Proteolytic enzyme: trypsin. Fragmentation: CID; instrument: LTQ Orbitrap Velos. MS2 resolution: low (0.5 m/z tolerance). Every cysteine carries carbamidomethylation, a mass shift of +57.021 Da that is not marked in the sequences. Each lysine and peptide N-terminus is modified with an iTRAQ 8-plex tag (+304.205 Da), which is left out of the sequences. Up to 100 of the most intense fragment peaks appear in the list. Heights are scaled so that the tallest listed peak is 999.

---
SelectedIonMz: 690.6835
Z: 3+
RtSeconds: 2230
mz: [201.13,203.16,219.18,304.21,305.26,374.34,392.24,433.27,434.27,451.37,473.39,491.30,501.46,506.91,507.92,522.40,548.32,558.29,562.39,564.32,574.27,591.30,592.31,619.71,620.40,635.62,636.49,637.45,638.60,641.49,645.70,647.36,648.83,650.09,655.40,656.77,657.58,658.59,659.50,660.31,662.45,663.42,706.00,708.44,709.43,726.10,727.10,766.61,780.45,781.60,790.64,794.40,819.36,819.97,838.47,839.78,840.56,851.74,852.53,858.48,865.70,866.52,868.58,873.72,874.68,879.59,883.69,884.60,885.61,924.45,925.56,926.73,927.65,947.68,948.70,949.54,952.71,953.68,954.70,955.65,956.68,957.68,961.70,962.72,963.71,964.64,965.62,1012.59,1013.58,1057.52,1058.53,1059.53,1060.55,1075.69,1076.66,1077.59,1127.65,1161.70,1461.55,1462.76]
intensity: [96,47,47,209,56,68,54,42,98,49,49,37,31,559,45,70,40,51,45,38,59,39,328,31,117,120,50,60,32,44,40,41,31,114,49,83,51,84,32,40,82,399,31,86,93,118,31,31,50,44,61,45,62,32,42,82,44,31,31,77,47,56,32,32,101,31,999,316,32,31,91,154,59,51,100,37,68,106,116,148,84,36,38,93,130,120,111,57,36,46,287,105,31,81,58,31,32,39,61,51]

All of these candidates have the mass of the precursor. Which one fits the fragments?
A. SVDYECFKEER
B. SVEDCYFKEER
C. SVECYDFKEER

C, peptide SVECYDFKEER. A count of matched b and y ions gives 13 for A, 15 for B and 19 for C.

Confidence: 99%
Matched peaks:
- b9++, 883.69
- y5++, 506.91
- a3, 592.31
- b6, 1058.53
- y2, 304.21
- y8++, 726.10
- b3, 620.40
- b6 isotope, 1059.53
- b10++, 948.70
- b5-H2O, 925.56
- y10++, 839.78
- y9++, 790.64
- y5, 1012.59
- b1, 392.24
- b4, 780.45
- b2-H2O, 473.39
- y3, 433.27
- y6++, 564.32
- b2, 491.30
- y5 isotope, 1013.58
- y6, 1127.65